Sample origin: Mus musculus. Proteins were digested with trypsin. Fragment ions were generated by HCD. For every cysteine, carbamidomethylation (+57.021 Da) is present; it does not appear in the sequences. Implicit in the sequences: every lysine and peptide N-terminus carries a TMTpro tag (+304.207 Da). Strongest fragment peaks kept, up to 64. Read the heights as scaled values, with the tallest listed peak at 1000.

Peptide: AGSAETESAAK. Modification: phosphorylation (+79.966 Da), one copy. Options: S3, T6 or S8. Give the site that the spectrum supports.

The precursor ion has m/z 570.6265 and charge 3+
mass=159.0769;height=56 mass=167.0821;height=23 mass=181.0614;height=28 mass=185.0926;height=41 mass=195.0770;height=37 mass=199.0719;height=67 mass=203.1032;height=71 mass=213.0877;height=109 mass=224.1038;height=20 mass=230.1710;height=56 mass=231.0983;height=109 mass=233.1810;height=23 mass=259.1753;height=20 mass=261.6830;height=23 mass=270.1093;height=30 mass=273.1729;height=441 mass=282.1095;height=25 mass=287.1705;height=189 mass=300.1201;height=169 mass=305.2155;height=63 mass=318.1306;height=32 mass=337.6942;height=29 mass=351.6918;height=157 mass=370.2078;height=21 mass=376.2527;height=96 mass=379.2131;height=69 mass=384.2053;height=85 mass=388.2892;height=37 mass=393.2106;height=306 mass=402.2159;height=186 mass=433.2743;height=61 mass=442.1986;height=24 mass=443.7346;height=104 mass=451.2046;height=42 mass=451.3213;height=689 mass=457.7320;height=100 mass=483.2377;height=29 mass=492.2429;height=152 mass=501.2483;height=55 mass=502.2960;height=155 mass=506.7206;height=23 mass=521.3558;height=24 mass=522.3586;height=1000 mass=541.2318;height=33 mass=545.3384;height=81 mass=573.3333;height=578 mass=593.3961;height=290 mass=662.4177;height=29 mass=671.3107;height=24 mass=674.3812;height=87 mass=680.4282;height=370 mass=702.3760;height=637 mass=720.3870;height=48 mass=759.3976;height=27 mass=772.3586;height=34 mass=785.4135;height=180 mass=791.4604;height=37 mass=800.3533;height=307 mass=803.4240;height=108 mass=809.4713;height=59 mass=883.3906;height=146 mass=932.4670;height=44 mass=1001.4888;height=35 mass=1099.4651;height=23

ion(s): b4 at 671.3107 and b5 at 800.3533 | fits: S3 | does not fit: T6. y4 at 680.4282, b5 at 800.3533 and y5 at 809.4713: consistent with S3, not with S8. The peptide is AGS(+79.97)AETESAAK; the site is S3.

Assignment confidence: near certain
Peak assignments: 159.0769: internal SA; 203.1032: internal ET-CO; 213.0877: internal ET-H2O; 231.0983: internal ET; 261.6830: y2(2+); 300.1201: internal TES-H2O; 305.2155: cleaved tag; 318.1306: internal TES; 376.2527: b1; 433.2743: b2; 451.3213: y1; 502.2960: b3-H3PO4; 522.3586: y2; 573.3333: b4-H3PO4; 593.3961: y3; 662.4177: y4-H2O; 671.3107: b4; 680.4282: y4; 702.3760: b5-H3PO4; 772.3586: a5; 791.4604: y5-H2O; 800.3533: b5; 803.4240: b6-H3PO4; 809.4713: y5; 883.3906: b6-H2O; 932.4670: b7-H3PO4; 1099.4651: b8-H2O